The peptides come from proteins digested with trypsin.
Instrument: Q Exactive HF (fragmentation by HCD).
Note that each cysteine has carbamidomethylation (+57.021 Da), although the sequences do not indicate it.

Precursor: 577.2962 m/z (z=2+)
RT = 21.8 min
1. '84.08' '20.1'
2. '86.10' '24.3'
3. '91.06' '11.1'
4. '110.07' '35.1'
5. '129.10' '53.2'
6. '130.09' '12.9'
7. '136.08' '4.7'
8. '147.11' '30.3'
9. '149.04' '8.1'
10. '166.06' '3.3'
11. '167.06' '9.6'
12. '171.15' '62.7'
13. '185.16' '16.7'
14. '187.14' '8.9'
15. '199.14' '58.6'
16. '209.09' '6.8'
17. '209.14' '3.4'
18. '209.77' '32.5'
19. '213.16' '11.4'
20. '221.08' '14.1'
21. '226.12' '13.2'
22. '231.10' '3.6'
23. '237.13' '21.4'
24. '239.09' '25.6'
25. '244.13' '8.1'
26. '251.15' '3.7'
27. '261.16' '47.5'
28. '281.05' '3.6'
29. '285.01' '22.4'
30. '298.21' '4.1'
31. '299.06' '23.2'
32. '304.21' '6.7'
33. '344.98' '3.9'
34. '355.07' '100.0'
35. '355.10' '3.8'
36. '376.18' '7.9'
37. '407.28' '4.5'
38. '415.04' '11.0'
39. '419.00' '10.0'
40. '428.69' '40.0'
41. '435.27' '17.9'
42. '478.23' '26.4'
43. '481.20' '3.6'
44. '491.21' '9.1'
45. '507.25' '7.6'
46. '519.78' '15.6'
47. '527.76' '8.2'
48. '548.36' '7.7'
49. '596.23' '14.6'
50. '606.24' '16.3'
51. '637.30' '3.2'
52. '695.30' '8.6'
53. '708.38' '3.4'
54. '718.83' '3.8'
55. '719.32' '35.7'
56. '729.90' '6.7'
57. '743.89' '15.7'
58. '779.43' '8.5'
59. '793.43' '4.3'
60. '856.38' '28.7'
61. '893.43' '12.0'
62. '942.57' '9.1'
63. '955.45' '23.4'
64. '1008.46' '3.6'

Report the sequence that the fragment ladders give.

The precursor's neutral mass is 1152.578 Da, given m/z 577.2962 and charge 2+.

The y series is read from the C-terminus and starts from water plus a proton (19.018):
y1 147.11: +128.09 = K
y2 261.16: +114.05 = N
y3 376.18: +115.02 = D
y4 491.21: +115.03 = D
y5 606.24: +115.03 = D
y6 719.32: +113.08 = L/I
y7 856.38: +137.06 = H
y8 955.45: +99.07 = V
Gap from the last y ion to MH+: 198.14 = a gap consistent with V + V

b ladder, starting at 1.007 for a proton, read from the N-terminus:
b2 199.14: +198.13 = a gap consistent with V + V
b3 298.21: +99.07 = V
b4 435.27: +137.06 = H
b5 548.36: +113.09 = L/I
b? 893.43: +345.07 = a gap (residues unknown)
MH+ less water exceeds the last b ion by 242.14, corresponding to perhaps E + L/I, or K + N (order unknown)

Putting the steps together: [198.13]VHLDDDNK. This is not a full sequence. Each L may be isoleucine.

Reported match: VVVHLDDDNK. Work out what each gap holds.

VV weighs 198.137, for the gap of 198.13.
Total: 1152.578 Da calculated, 1152.578 Da from the precursor.

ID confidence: almost certain
Peak labels: 147.11 [y1], 261.16 [y2], 376.18 [y3], 491.21 [y4], 606.24 [y5], 719.32 [y6], 856.38 [y7], 428.69 [y7²⁺], 955.45 [y8], 478.23 [y8²⁺], 527.76 [y9²⁺], 199.14 [b2], 298.21 [b3], 435.27 [b4], 548.36 [b5], 893.43 [b8], 129.10 [y1-H2O], 130.09 [y1-NH3], 244.13 [y2-NH3], 171.15 [a2], 407.28 [a4], 209.14 [int(VH-CO)], 237.13 [int(VH)], 251.15 [int(HL)], 481.20 [int(HLDD)], 84.08 [imm. K-NH3], 86.10 [imm. L/I], 110.07 [imm. H]